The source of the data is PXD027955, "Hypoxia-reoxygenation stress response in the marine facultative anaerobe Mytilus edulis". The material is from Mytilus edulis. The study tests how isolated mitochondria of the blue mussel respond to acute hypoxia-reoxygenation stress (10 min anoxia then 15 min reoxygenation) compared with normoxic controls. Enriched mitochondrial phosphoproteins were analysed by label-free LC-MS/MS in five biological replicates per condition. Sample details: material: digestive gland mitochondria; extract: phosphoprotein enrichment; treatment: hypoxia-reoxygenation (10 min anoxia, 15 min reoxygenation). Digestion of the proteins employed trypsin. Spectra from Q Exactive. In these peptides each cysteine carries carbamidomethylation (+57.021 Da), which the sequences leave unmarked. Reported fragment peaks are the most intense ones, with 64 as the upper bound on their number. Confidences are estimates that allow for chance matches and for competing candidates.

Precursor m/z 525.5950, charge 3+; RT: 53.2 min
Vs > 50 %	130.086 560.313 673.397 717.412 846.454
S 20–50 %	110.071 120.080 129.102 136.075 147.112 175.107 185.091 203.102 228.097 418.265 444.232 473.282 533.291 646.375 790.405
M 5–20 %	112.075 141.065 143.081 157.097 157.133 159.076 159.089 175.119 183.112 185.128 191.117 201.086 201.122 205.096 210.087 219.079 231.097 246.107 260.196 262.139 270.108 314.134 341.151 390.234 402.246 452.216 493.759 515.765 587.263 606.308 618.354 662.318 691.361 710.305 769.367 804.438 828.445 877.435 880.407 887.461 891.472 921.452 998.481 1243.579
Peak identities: y(1) at 147.112, y(2) at 262.139, y(3) at 390.234, y(5) at 606.308, y(6) at 769.367, y(8) at 998.481, y(11) at 1243.579, b(2) at 185.128, y(1)-H2O at 129.102, y(1)-NH3 at 130.086, y(7)-NH3 at 880.407, a(2) at 157.133, int GST-H2O at 228.097, int GST at 246.107, imm(F) at 120.080, imm(Y) at 136.075
Best hit: IAFGSTTQYTDKDK - 99%
Modified residues: none
Formula: C69H107N17O25
Theoretical neutral mass: 1573.7624 Da
Mass error: +0.5 ppm
Share of listed intensity explained: 28%
Backbone bonds with an ion: 8 of 13
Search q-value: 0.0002
Measured neutral mass: 1573.763 Da
Stretches of unproven order: I1-A2, G4-T6, T7-Q8, T10-D11